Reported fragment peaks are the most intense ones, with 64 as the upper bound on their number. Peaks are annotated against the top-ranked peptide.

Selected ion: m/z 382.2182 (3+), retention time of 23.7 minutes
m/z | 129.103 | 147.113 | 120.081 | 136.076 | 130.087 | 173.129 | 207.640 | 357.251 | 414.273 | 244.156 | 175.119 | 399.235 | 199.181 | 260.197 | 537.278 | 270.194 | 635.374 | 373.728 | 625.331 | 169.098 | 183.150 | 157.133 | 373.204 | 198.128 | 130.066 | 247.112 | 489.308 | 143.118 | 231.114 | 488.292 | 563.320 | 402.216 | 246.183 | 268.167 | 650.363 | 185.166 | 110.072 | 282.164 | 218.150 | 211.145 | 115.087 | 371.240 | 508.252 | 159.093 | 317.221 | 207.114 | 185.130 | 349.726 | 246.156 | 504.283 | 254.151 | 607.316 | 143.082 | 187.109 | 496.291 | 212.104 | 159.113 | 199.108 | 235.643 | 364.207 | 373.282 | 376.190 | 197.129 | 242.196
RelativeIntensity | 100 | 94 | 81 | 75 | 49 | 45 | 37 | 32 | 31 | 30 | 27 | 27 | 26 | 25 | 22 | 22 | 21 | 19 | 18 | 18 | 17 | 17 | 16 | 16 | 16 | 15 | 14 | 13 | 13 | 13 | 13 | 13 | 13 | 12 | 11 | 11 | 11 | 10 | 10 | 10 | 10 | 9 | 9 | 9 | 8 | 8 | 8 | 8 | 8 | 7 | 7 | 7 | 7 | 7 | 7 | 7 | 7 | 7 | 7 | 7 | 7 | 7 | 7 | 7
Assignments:
147.113  y1
260.197  y2
357.251  y3
270.194  b2
399.235  b3
496.291  b4
625.331  b5
129.103  y1-H2O
130.087  y1-NH3
607.316  b5-H2O
242.196  a2
371.240  a3
136.076  Y immonium
Peptide: RLEPEYPLK
Confidence: 99%
Other candidates: none close
Modifications: none
Share of listed intensity explained: 38%
Bond coverage: 7 of 8
Order taken from the database: R1-L2

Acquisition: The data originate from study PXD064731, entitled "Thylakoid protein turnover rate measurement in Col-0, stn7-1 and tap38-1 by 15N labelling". The sample was sourced from Arabidopsis thaliana. Experimental condition: strain: Col-0; genotype: wild type; treatment: 15N metabolic labelling. enzyme=trypsin. How were the spectra acquired? On Orbitrap Exploris 240, using HCD.